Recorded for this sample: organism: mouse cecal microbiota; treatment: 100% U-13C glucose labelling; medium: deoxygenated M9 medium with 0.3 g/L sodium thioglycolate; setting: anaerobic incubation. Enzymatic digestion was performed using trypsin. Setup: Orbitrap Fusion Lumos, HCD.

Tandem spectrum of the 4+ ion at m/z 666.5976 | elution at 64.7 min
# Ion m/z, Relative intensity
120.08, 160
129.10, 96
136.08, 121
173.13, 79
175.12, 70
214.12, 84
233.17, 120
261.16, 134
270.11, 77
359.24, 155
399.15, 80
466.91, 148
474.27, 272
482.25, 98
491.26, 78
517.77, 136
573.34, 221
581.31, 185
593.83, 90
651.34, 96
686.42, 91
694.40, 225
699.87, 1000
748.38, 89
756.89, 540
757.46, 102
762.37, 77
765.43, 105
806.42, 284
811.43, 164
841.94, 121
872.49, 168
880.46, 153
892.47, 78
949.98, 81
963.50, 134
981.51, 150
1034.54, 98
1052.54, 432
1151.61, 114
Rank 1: KGTFFIADTAVNPDADKDALVDIAR
Match confidence: near certain
Could also be: none in contention
PTMs: none
Elemental formula: C118H187N31O39
Theoretical neutral mass: 2662.3602 Da
Matched intensity: 91%
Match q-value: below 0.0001
Neutral mass: 2662.361 Da
Assigned peaks: 120.08: Imm-F, 175.12: y1, 214.12: int. VN, 233.17: int. FI-CO, 261.16: int. FI, 359.24: y3, 399.15: int. PDAD, 466.91: y13+++, 474.27: y4, 482.25: b9-H2O++, 491.26: b9++, 517.77: b10-H2O++, 573.34: y5, 581.31: b5, 593.83: y11++, 651.34: y12++, 686.42: y6, 694.40: b6, 699.87: y13++, 748.38: y14-NH3++, 756.89: y14++, 757.46: y7, 765.43: b7, 806.42: y15++, 841.94: y16++, 872.49: y8, 880.46: b8, 892.47: y17++, 949.98: y18++, 963.50: b9-H2O, 981.51: b9, 1034.54: b10-H2O, 1052.54: b10, 1151.61: b11